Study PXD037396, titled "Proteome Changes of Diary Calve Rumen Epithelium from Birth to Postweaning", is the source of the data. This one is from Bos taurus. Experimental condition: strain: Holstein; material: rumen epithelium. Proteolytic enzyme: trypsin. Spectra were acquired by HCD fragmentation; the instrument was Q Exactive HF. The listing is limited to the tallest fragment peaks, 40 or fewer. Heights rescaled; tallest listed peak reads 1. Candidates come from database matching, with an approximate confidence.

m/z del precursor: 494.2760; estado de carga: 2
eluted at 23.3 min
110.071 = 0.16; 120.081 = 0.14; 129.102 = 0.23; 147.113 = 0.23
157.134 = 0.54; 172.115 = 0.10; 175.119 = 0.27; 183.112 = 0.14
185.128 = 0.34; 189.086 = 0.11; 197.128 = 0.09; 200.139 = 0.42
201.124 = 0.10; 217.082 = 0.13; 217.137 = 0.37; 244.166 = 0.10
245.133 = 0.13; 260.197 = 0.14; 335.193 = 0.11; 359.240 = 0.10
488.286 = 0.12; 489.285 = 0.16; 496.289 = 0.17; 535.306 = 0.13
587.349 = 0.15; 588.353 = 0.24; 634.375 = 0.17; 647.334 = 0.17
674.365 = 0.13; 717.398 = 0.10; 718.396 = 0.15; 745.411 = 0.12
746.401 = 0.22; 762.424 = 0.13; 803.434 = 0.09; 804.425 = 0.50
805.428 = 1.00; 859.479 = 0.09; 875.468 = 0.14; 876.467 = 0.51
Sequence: LASEVEALR, probability 0.99
Modifications: none; Elemental formula: C42H74N12O15; Intensity explained: 20%; Bond coverage: 5 of 8; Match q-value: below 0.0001; Taxon: Bos taurus; Order not fixed by the main ion series: L1-A2, S3-E4, A7-L8
Peaks accounted for: 157.134 = a2 | 175.119 = y1 | 185.128 = b2 | 244.166 = a3 | 359.240 = y3 | 488.286 = y4 | 587.349 = y5 | 803.434 = y7